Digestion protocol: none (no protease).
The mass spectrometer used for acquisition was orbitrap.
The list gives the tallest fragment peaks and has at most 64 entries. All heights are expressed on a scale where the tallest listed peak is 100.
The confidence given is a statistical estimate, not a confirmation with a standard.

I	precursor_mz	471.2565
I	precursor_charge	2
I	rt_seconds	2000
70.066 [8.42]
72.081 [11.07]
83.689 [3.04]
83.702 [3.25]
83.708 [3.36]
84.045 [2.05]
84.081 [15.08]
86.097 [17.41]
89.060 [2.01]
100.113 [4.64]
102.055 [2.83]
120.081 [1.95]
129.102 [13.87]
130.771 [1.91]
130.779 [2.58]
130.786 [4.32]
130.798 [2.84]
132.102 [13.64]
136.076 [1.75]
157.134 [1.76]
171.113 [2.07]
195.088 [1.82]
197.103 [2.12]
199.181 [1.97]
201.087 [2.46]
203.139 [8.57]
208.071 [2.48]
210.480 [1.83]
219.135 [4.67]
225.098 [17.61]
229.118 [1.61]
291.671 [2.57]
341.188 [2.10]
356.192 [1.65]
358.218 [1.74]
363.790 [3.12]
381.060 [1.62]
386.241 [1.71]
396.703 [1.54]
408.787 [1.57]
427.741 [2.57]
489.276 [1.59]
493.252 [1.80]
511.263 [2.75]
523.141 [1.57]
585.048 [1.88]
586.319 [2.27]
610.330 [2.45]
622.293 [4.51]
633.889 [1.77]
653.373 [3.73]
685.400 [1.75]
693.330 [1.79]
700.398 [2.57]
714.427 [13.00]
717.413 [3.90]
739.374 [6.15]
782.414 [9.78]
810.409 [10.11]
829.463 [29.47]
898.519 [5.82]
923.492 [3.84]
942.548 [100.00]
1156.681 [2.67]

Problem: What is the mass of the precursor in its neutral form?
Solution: Neutral mass = 2 × (m/z − 1.00728) = 940.498 Da.

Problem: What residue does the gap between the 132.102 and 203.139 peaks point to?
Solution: Spacing 71.037 -> alanine (A), residue mass 71.037.

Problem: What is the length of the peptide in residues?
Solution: Length: 9 residues.

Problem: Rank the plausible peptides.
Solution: SHSKAVEAL, almost certain

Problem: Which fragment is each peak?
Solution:
ion	m/z
imm V	72.081
imm E-H2O	84.045
imm K-NH3	84.081
imm L/I	86.097
imm E	102.055
y1	132.102
a2	197.103
y2	203.139
b2	225.098
int. SKAV	386.241
b8-H2O++	396.703
y8++	427.741
b5-H2O	493.252
b5	511.263
b6	610.330
y7	717.413
b7	739.374
a8	782.414
b8	810.409

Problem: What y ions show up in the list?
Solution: y1, y2, y7 and y8.

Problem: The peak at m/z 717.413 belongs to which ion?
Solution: Peak at m/z 717.413, assigned y7: the last 7 residues (SKAVEAL), charge 1+.

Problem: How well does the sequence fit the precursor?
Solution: The calculated m/z equals 471.2562; accordingly, the error equals +0.7 ppm.

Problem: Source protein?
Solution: Disks large homolog 2 (DLG2, Q15700), residues 162 to 170.